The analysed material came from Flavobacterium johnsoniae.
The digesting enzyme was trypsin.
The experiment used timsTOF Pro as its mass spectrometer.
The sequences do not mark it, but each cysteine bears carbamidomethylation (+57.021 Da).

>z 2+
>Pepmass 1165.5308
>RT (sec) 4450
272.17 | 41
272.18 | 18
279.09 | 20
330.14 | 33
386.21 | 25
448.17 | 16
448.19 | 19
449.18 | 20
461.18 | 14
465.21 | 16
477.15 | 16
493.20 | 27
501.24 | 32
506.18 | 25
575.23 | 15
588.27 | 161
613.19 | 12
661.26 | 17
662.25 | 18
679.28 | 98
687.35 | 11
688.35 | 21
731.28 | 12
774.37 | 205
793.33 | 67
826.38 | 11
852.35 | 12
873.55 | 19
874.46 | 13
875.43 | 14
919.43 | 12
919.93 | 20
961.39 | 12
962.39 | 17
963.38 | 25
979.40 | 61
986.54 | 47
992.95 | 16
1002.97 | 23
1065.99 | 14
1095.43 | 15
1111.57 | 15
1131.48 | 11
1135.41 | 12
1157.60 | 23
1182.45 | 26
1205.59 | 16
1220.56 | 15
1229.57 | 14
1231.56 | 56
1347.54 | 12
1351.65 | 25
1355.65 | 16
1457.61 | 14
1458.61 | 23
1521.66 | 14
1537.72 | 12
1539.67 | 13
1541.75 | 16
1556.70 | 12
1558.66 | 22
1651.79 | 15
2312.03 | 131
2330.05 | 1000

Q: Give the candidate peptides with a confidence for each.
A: SNQYWNWN(+0.98)SYLVSVSDNPR [90%]

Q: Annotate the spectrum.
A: {"272.17": "y2", "330.14": "b3", "386.21": "y3", "493.20": "b4", "501.24": "y4", "588.27": "y5", "661.26": "b5-H2O", "662.25": "b5-NH3", "679.28": "b5", "687.35": "y6", "774.37": "y7", "793.33": "b6", "826.38": "y14(2+)", "919.43": "y15(2+)", "919.93": "y15(2+) iso1", "961.39": "b7-H2O", "962.39": "b7-NH3", "979.40": "b7", "986.54": "y9", "1351.65": "y12", "1457.61": "b11", "1458.61": "b11 iso1", "1537.72": "y13", "1539.67": "b12-NH3", "1556.70": "b12", "1651.79": "y14", "2330.05": "parent"}

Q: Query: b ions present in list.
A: b3, b4, b5, b6, b7, b11 and b12.